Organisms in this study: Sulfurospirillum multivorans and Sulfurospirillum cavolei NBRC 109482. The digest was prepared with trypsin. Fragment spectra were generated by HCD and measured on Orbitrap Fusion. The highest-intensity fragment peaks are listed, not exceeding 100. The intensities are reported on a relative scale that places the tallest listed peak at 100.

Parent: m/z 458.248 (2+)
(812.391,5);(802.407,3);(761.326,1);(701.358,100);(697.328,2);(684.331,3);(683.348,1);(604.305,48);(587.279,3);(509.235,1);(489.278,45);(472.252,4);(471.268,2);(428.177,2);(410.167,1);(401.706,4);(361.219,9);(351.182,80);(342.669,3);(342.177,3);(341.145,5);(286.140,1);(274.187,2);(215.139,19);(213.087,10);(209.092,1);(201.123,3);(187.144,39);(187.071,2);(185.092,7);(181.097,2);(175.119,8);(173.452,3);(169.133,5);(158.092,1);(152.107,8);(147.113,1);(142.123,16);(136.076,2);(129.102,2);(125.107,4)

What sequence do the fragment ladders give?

For precursor m/z 458.248 and charge 2+: neutral mass 914.481 Da.

In the y series, reading runs from the C-terminus and begins at water plus a proton (19.018):
y1 175.119: +156.101 = R
y2 274.187: +99.068 = V
y3 361.219: +87.032 = S
y4 489.278: +128.059 = Q
y5 604.305: +115.027 = D
y6 701.358: +97.053 = P
y7 802.407: +101.049 = T
Intact peptide (MH+) less the final y ion: 113.08 = L/I

It matches LTPDQSVR, which is 914.482 Da by calculation. Telling L from I takes more than these masses.

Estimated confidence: 99%
Marked peaks: 175.12 is y1, 274.19 is y2, 361.22 is y3, 489.28 is y4, 604.31 is y5, 701.36 is y6, 351.18 is y6++, 802.41 is y7, 401.71 is y7++, 215.14 is b2, 158.09 is y1-NH3, 471.27 is y4-H2O, 472.25 is y4-NH3, 587.28 is y5-NH3, 683.35 is y6-H2O, 684.33 is y6-NH3, 342.18 is y6-H2O++, 342.67 is y6-NH3++, 187.14 is a2, 185.09 is internal-PD-CO, 213.09 is internal-PD, 341.15 is internal-PDQ, 428.18 is internal-PDQS